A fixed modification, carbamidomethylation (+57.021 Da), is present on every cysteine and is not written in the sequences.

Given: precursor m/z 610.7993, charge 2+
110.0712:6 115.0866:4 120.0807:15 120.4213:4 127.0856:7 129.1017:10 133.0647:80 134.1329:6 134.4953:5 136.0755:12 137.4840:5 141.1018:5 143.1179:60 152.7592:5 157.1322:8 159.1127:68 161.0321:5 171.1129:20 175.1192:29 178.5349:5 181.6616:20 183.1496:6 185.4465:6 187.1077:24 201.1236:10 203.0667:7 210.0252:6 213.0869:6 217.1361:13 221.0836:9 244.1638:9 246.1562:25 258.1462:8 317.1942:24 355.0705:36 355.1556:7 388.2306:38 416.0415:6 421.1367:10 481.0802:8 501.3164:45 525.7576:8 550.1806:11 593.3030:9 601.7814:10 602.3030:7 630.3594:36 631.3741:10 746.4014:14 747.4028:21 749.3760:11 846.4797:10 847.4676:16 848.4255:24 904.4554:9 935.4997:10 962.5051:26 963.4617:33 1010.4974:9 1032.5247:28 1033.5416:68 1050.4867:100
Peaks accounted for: 175.1192 = y1 | 246.1562 = y2 | 317.1942 = y3 | 388.2306 = y4 | 501.3164 = y5 | 630.3594 = y6 | 848.4255 = y7 | 963.4617 = y8 | 1050.4867 = y9 | 171.1129 = b2 | 258.1462 = b3 | 143.1179 = a2 | 421.1367 = int SDW[+31.9898] | 550.1806 = int SDW[+31.9898]E
Hits:
  GLSDW[+31.9898]ELAAAR - 90%
Chemical formula: C52H81N15O19
Explained intensity: 40%
Bond coverage: 9 of 10
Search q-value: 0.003
Neutral mass: 1219.584 Da

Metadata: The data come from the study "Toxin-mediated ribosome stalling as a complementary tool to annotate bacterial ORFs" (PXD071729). This sample is of Mycobacterium tuberculosis H37Rv origin. Enzyme used for proteolysis: trypsin. The measurements were made on Orbitrap Eclipse.